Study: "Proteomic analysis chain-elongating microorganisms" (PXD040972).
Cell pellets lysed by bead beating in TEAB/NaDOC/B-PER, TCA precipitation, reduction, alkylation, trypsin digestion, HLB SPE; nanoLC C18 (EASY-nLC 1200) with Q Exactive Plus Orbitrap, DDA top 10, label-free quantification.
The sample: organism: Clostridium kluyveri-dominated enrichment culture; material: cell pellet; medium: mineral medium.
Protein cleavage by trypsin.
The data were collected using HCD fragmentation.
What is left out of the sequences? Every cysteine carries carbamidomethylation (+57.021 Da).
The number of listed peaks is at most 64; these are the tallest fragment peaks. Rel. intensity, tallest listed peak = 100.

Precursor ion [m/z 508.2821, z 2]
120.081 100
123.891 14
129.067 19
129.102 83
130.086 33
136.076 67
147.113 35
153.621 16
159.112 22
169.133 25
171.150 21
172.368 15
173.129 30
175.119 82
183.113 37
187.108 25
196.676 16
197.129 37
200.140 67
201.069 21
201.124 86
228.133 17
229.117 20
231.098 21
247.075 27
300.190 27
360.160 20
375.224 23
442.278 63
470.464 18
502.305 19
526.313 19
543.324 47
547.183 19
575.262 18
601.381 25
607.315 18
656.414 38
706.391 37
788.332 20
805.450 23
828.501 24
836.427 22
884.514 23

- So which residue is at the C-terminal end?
  Arginine, symbol R.

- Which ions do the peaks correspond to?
  y1 +R 175.119, y4 +PGL 442.278, y5 +T 543.324, y6 +L 656.414, y8 +N[Deamidated]L 884.514, b2 +MN[Deamidated] 247.075, b3 +L 360.160

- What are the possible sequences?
  MN[Deamidated]LLTPGLR 0.99

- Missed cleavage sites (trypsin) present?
  Missed sites: 0.

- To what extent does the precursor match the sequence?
  A theoretical m/z of 508.2839 puts the error at -3.5 ppm.

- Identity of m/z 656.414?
  Ion: y6. m/z: 656.414. Corresponds to the last 6 residues (LTPGLR), charge 1+.

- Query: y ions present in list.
  y1, y4, y5, y6 and y8.